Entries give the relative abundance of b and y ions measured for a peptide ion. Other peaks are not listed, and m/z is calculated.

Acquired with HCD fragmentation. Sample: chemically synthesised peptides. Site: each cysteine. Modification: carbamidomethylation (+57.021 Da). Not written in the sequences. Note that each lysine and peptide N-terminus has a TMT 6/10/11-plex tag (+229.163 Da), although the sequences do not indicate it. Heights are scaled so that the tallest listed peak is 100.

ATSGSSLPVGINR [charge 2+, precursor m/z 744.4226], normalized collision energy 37
1199.683; 6 [b11]
1187.638; 54 [y12]
1086.599; 58 [b10]
1029.578; 17 [b9]
999.558; 23 [y10]
942.537; 10 [y9]
930.509; 6 [b8]
855.505; 13 [y8]
833.457; 100 [b7]
768.473; 13 [y7]
720.373; 85 [b6]
655.389; 52 [y6]
633.341; 23 [b5]
558.336; 4 [y5]
546.308; 10 [b4]
543.799; 3 [y11²⁺]
489.287; 14 [b3]
459.267; 17 [y4]
402.255; 31 [b2]
301.207; 62 [b1]
289.162; 13 [y2]
175.119; 57 [y1]

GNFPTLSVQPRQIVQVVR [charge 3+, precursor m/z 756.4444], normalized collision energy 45
1222.738; 2 [y10]
1173.646; 6 [b9]
1094.679; 3 [y9]
1045.588; 5 [b8]
948.039; 4 [b15²⁺]
946.520; 17 [b7]
934.049; 5 [y16²⁺]
884.009; 4 [b14²⁺]
860.515; 10 [y15²⁺]
859.488; 14 [b6]
841.525; 14 [y7]
834.475; 10 [b13²⁺]
811.989; 2 [y14²⁺]
777.933; 8 [b12²⁺]
761.465; 3 [y13²⁺]
746.403; 38 [b5]
713.904; 7 [b11²⁺]
713.467; 10 [y6]
704.923; 3 [y12²⁺]
661.407; 3 [y11²⁺]
645.356; 5 [b4]
611.873; 2 [y10²⁺]
600.383; 13 [y5]
548.303; 90 [b3]
547.843; 5 [y9²⁺]
501.314; 9 [y4]
401.235; 62 [b2]
287.192; 22 [b1]
274.187; 9 [y2]
175.119; 100 [y1]

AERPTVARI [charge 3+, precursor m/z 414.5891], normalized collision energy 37
656.409; 42 [y6]
559.356; 25 [y5]
477.782; 38 [b7²⁺]
471.280; 4 [y8²⁺]
458.309; 33 [y4]
442.264; 25 [b6²⁺]
430.250; 62 [b2]
406.759; 12 [y7²⁺]
392.729; 21 [b5²⁺]
359.240; 33 [y3]
342.206; 12 [b4²⁺]
328.708; 8 [y6²⁺]
301.207; 54 [b1]
293.679; 100 [b3²⁺]
288.203; 4 [y2]
280.182; 4 [y5²⁺]
132.102; 8 [y1]

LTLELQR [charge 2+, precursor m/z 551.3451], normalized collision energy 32
927.571; 30 [b6]
799.513; 43 [b5]
759.436; 39 [y6]
686.429; 100 [b4]
557.386; 22 [b3]
545.304; 5 [y4]
444.302; 14 [b2]
416.262; 45 [y3]
343.254; 27 [b1]
303.178; 4 [y2]
175.119; 67 [y1]

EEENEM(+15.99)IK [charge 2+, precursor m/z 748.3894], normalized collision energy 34
1137.566; 11 [y7]
1120.503; 12 [b7]
1008.523; 7 [y6]
1007.419; 17 [b6]
879.481; 12 [y5]
860.383; 46 [b5]
765.438; 7 [y4]
731.341; 30 [b4]
636.395; 14 [y3]
617.298; 43 [b3]
489.360; 30 [y2]
488.255; 45 [b2]
376.276; 100 [y1]
359.213; 59 [b1]

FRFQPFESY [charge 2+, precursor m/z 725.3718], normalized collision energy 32
1268.662; 3 [b8]
1181.630; 16 [b7]
1073.505; 4 [y8]
1052.588; 10 [b6]
905.519; 1 [b5]
808.467; 27 [b4]
680.408; 8 [b3]
642.277; 17 [y5]
634.835; 41 [b8²⁺]
591.319; 100 [b7²⁺]
533.340; 5 [b2]
526.798; 26 [b6²⁺]
453.263; 14 [b5²⁺]
404.737; 17 [b4²⁺]
398.156; 2 [y3]
377.239; 3 [b1]
269.113; 19 [y2]
182.081; 19 [y1]

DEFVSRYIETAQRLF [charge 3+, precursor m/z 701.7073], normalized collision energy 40
1140.605; 39 [y9]
977.541; 44 [y8]
879.962; 54 [y14²⁺]
864.457; 58 [y7]
834.925; 31 [b12²⁺]
815.441; 11 [y13²⁺]
807.409; 18 [b5]
770.896; 33 [b11²⁺]
741.907; 10 [y12²⁺]
720.377; 52 [b4]
692.373; 19 [y11²⁺]
684.854; 40 [b9²⁺]
634.367; 19 [y5]
621.308; 100 [b3]
620.332; 18 [b8²⁺]
563.790; 14 [b7²⁺]
563.330; 8 [y4]
482.258; 32 [b6²⁺]
474.240; 54 [b2]
345.197; 40 [b1]
166.086; 38 [y1]

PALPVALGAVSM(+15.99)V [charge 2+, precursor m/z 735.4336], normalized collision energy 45
1019.645; 4 [b9]
948.608; 9 [b8]
891.586; 6 [b7]
778.502; 60 [b6]
707.465; 45 [b5]
608.397; 7 [b4]
511.344; 100 [b3]
398.260; 61 [b2]
352.154; 5 [y3]
327.223; 1 [b1]
265.122; 10 [y2]

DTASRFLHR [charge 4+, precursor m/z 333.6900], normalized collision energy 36
604.314; 8 [b4]
572.330; 29 [y4]
517.282; 10 [b3]
446.245; 34 [b2]
443.754; 12 [y7²⁺]
425.262; 20 [y3]
408.235; 26 [y6²⁺]
380.711; 19 [b5²⁺]
345.197; 100 [b1]
312.178; 34 [y2]
213.135; 2 [y3²⁺]
175.119; 99 [y1]
156.593; 5 [y2²⁺]

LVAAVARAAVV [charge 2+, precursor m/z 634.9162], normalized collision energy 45
926.578; 21 [y10]
827.510; 33 [y9]
756.473; 12 [y8]
754.502; 19 [b6]
685.436; 5 [y7]
683.465; 58 [b5]
586.367; 10 [y6]
584.397; 100 [b4]
576.377; 2 [b10²⁺]
526.843; 8 [b9²⁺]
515.330; 8 [y5]
513.360; 52 [b3]
491.324; 5 [b8²⁺]
455.805; 27 [b7²⁺]
442.323; 42 [b2]
343.254; 88 [b1]
258.169; 1 [y5²⁺]
217.155; 8 [y2]
118.086; 3 [y1]

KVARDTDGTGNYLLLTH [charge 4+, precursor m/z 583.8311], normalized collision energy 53
787.439; 6 [b11²⁺]
730.417; 4 [b10²⁺]
701.906; 2 [b9²⁺]
686.497; 2 [b2]
651.383; 2 [b8²⁺]
622.872; 15 [b7²⁺]
587.428; 5 [b1]
565.358; 2 [b6²⁺]
525.295; 3 [b11³⁺]
514.834; 5 [b5²⁺]
487.280; 1 [b10³⁺]
468.273; 2 [b9³⁺]
457.321; 3 [b4²⁺]
434.591; 2 [b8³⁺]
415.584; 9 [b7³⁺]
379.270; 5 [b3²⁺]
370.208; 1 [y3]
343.752; 4 [b2²⁺]
343.559; 3 [b5³⁺]
294.218; 3 [b1²⁺]
257.124; 16 [y2]
156.077; 100 [y1]

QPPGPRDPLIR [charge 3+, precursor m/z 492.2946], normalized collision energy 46
1117.648; 2 [y10]
706.409; 2 [b5]
613.367; 3 [y5]
609.356; 13 [b4]
594.340; 2 [b9²⁺]
559.327; 4 [y10²⁺]
537.798; 5 [b8²⁺]
510.801; 3 [y9²⁺]
498.340; 99 [y4]
489.272; 26 [b7²⁺]
462.275; 1 [y8²⁺]
455.282; 7 [b2]
431.758; 6 [b6²⁺]
401.287; 4 [y3]
358.229; 100 [b1]
288.203; 7 [y2]
175.119; 63 [y1]

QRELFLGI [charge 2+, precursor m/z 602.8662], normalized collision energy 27
1016.609; 7 [b6]
903.525; 14 [b5]
756.457; 5 [b4]
643.372; 6 [b3]
562.360; 3 [y5]
537.319; 47 [b7²⁺]
508.808; 100 [b6²⁺]
452.266; 33 [b5²⁺]
449.276; 3 [y4]
378.732; 8 [b4²⁺]
302.207; 7 [y3]
189.123; 13 [y2]
132.102; 4 [y1]

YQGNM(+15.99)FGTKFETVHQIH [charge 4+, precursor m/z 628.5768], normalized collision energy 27
1010.505; 8 [y8]
989.511; 3 [b13²⁺]
986.460; 3 [b6]
939.977; 3 [b12²⁺]
910.472; 5 [y13²⁺]
863.437; 6 [y7]
839.392; 20 [b5]
836.954; 38 [y12²⁺]
763.420; 64 [y11²⁺]
751.397; 8 [b9²⁺]
748.382; 8 [b15³⁺]
734.909; 15 [y10²⁺]
734.394; 15 [y6]
705.696; 3 [b14³⁺]
692.357; 51 [b4]
684.385; 12 [y9²⁺]
633.347; 4 [y5]
607.317; 13 [y13³⁺]
578.314; 17 [b3]
558.305; 5 [y12³⁺]
534.278; 17 [y4]
521.292; 14 [b2]
509.282; 6 [y11³⁺]
505.756; 3 [y8²⁺]
490.275; 4 [y10³⁺]
397.219; 6 [y3]
393.234; 6 [b1]
367.701; 5 [y6²⁺]
317.177; 2 [y5²⁺]
269.161; 22 [y2]
267.643; 6 [y4²⁺]
156.077; 100 [y1]